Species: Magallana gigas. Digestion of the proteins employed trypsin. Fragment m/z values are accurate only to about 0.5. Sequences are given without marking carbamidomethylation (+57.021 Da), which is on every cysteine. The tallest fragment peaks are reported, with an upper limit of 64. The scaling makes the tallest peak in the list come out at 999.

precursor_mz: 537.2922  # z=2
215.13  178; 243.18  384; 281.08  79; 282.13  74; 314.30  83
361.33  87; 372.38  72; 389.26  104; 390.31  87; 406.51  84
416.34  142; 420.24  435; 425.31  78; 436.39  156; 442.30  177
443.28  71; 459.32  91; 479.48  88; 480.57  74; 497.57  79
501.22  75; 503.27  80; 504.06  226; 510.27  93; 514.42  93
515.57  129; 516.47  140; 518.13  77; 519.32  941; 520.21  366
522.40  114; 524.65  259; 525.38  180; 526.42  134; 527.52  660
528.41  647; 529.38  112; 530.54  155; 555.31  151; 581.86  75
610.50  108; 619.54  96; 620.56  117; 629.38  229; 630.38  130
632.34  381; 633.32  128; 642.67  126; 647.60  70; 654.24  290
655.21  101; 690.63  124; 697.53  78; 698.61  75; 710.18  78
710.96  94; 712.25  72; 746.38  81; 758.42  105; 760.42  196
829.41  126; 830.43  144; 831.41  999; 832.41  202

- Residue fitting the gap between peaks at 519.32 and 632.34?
  Taking the difference yields 113.02, in agreement with leucine or isoleucine (L/I), residue mass 113.08.

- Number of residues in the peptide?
  The peptide has 9 residues.

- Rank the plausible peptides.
  IEAQLVNMR
ID confidence: 99%
Close rivals: none in contention

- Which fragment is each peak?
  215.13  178 a2; 243.18  384 b2; 281.08  79 unknown; 282.13  74 unknown; 314.30  83 b3
361.33  87 unknown; 372.38  72 unknown; 389.26  104 unknown; 390.31  87 unknown; 406.51  84 unknown
416.34  142 y7^2+; 420.24  435 y3; 425.31  78 b4-NH3; 436.39  156 unknown; 442.30  177 b4
443.28  71 b4 13C; 459.32  91 unknown; 479.48  88 unknown; 480.57  74 unknown; 497.57  79 unknown
501.22  75 y4-H2O; 503.27  80 unknown; 504.06  226 unknown; 510.27  93 unknown; 514.42  93 unknown
515.57  129 unknown; 516.47  140 unknown; 518.13  77 unknown; 519.32  941 y4; 520.21  366 y4 13C
522.40  114 unknown; 524.65  259 unknown; 525.38  180 unknown; 526.42  134 unknown; 527.52  660 unknown
528.41  647 unknown; 529.38  112 unknown; 530.54  155 unknown; 555.31  151 b5; 581.86  75 unknown
610.50  108 unknown; 619.54  96 unknown; 620.56  117 unknown; 629.38  229 unknown; 630.38  130 unknown
632.34  381 y5; 633.32  128 y5 13C; 642.67  126 unknown; 647.60  70 unknown; 654.24  290 unknown
655.21  101 unknown; 690.63  124 unknown; 697.53  78 unknown; 698.61  75 unknown; 710.18  78 unknown
710.96  94 unknown; 712.25  72 unknown; 746.38  81 unknown; 758.42  105 unknown; 760.42  196 y6
829.41  126 unknown; 830.43  144 unknown; 831.41  999 y7; 832.41  202 y7 13C

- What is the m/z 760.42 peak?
  You are looking at y6 at m/z 760.42, which corresponds to the last 6 residues (QLVNMR), charge 1+.